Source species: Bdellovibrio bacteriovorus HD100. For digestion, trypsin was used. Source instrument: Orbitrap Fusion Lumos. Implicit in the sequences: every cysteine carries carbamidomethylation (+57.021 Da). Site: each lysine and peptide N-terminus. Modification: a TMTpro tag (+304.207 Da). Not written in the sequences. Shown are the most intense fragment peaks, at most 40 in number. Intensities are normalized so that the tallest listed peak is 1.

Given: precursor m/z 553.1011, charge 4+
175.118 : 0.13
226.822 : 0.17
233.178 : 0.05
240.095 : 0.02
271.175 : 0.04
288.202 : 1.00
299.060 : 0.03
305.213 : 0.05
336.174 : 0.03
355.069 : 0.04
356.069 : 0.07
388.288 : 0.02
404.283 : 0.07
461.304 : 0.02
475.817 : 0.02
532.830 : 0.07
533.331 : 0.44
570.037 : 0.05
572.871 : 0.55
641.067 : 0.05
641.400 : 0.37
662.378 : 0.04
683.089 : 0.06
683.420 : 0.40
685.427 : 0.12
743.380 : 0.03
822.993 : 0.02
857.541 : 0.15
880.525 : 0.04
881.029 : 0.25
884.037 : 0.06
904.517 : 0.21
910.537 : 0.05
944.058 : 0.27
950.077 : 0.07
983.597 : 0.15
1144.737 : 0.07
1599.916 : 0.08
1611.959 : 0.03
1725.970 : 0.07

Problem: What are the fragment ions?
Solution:
175.118: y1
271.175: y2-NH3
288.202: y2
305.213: cleaved tag
404.283: b1
461.304: b2
475.817: b4++
533.331: b5++
570.037: b8+++
572.871: y7++
641.400: b10+++
662.378: internal GGKD
857.541: internal PIKVD
1144.737: y7

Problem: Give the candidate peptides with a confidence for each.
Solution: VGGKDPIKVDIR
Confidence: 99%

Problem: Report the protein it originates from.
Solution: Sigma-54-dependent Fis family transcriptional regulator (B9G79_04040, A0A1Z3N5Q3), residues 159 to 170; number of other genes with the same peptide: 2.

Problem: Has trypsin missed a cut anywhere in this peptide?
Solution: Missed sites: 2, after K4 and K8.

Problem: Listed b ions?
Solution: b1, b2, b4, b5, b8 and b10.